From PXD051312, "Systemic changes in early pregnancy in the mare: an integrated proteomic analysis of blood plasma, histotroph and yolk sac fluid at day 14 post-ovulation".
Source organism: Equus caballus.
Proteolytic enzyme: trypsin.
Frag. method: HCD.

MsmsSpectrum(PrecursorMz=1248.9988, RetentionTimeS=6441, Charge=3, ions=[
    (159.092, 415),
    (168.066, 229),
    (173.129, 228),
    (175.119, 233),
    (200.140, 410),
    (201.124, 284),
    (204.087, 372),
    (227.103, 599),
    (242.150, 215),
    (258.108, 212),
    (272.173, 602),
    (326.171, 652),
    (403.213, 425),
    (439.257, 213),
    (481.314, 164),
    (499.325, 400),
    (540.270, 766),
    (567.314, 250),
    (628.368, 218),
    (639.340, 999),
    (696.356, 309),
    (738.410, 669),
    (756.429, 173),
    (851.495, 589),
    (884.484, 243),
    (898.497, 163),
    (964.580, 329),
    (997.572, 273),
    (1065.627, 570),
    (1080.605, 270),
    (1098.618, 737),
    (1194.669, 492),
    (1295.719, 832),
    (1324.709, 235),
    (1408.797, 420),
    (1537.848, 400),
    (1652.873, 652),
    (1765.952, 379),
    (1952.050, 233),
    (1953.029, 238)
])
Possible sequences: {"SLAKVEQQLTPEVLQEWLDELTETLLVVHMPR": 0.99}
PTMs: none; Elemental formula: C168H274N42O52S; Calculated monoisotopic mass: 3743.9808 Da; Matched intensity: 94%; Bonds covered: 24 of 31; Protein's organism: Equus caballus; Observed mass: 3743.975 Da
Labelled peaks: 159.092 [immonium W], 173.129 [a2], 175.119 [y1], 200.140 [internal AK], 201.124 [b2], 227.103 [internal PE], 242.150 [internal QL], 258.108 [internal EQ], 272.173 [y2], 326.171 [internal PEV], 403.213 [y3], 439.257 [internal PEVL], 481.314 [b5-H2O], 499.325 [b5], 540.270 [y4], 567.314 [internal PEVLQ], 628.368 [b6], 639.340 [y5], 696.356 [internal PEVLQE], 738.410 [y6], 756.429 [b7], 851.495 [y7], 884.484 [b8], 964.580 [y8], 997.572 [b9], 1065.627 [y9], 1080.605 [b10-H2O], 1098.618 [b10], 1194.669 [y10], 1295.719 [y11], 1324.709 [b12], 1408.797 [y12], 1537.848 [y13], 1652.873 [y14], 1765.952 [y15], 1952.050 [y16]